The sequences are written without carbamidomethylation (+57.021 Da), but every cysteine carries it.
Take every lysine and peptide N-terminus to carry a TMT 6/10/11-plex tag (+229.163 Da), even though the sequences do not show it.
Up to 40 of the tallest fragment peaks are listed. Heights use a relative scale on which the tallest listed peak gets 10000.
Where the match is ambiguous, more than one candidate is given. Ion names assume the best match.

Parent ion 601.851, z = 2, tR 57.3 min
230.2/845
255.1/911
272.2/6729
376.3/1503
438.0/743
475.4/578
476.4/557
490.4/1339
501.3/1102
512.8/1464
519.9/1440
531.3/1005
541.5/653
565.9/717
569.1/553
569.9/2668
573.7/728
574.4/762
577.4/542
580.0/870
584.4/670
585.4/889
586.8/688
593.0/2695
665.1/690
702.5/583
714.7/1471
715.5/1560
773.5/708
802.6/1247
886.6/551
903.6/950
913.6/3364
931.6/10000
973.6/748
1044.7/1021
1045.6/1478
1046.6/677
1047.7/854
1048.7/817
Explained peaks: y2-NH3 255.1 | y2 272.2 | b3 531.3 | a4 574.4 | parent-H2O++ 593.0 | b5 715.5 | y7 773.5 | b6 802.6 | y8 886.6 | a7 903.6 | b7-H2O 913.6 | b7 931.6
Call: SLTALSEPR [very strong]
Monoisotopic mass: 1201.6869 Da
Bonds covered: 6 of 8
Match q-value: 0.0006
Source protein: Retinoic acid-induced protein 1 (RAI1, Q7Z5J4)
Protein positions: 1059-1067
Measured neutral mass: 1201.687 Da
Order not shown by the fragments: A4-L5, P8-R9

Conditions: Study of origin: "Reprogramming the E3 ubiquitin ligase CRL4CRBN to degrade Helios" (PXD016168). The analysed material came from Homo sapiens. The sample: run type: fraction series; strain: Jurkat; material: cells; health: T-cell acute lymphoblastic leukemia cell line; time: 4 hours; tmt channels: vehicle (DMSO) x3, ALV1 1 µM, ALV2 1 µM; fraction: 13. The protein sample was treated with trypsin for digestion. Acquired on Orbitrap Fusion Lumos with CID. Fragment masses are of low resolution, good to about 0.5 m/z.